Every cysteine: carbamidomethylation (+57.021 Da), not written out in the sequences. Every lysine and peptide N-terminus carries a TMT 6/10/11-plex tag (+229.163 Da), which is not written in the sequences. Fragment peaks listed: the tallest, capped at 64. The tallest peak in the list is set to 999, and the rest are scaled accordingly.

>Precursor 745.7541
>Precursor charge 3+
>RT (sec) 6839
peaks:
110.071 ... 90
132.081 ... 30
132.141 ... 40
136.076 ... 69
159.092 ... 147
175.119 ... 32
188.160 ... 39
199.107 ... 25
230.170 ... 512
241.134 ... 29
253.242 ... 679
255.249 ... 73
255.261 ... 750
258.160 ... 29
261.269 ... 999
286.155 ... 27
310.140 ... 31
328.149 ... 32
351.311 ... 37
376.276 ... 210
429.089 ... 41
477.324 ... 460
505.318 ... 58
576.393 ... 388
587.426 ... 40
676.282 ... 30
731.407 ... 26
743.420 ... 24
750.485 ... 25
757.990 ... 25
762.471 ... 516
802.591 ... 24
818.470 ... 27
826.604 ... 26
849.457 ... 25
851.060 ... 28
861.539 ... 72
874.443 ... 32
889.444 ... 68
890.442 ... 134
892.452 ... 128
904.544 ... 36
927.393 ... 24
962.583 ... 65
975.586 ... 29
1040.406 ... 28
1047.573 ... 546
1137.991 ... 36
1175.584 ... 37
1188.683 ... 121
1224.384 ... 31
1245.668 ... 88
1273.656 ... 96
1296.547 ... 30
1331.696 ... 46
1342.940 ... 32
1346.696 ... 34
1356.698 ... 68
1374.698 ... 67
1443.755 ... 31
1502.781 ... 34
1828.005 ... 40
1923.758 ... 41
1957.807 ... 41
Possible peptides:
1) KESEDPETVWVTK: 99%
Modified residues: only the fixed ones | Molecular formula: C92[13C]12H166N19[15N]3O31 | Precursor error: +0.1 ppm | Intensity explained: 44% | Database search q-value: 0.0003 | From protein: Uncharacterized protein (MGAL_10B047110, A0A8B6GI71) | Location: 29-41 | Taxon: Mytilus galloprovincialis | Observed mass: 2234.240 Da | Residues whose order the peaks leave open: E2-D5, P6-E7
Matched peaks:
y1 +K: 376.276
y2 +T: 477.324
y3 +V: 576.393
y4 +W: 762.471
y5 +V: 861.539
y6 +T: 962.583
y8 +PE: 1188.683
b1 +K: 587.426
b5: 1047.573
b7 +PE: 1273.656
b8-H2O: 1356.698
a7: 1245.668
PET-H2O internal: 310.140
PET internal: 328.149
imm W: 159.092
cleaved tag: 230.170

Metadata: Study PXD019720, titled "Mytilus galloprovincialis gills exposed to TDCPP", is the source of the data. The specimen is from Mytilus galloprovincialis. Experimental condition: run type: fraction series; material: gills; mixed conditions: control, solvent control (acetone) and TDCPP 10 µg/L at 7 and 28 days; extract: high pH reversed-phase peptide fraction; fraction: fraction 4. Protease used: trypsin. For these measurements the instrument was LTQ Orbitrap Elite.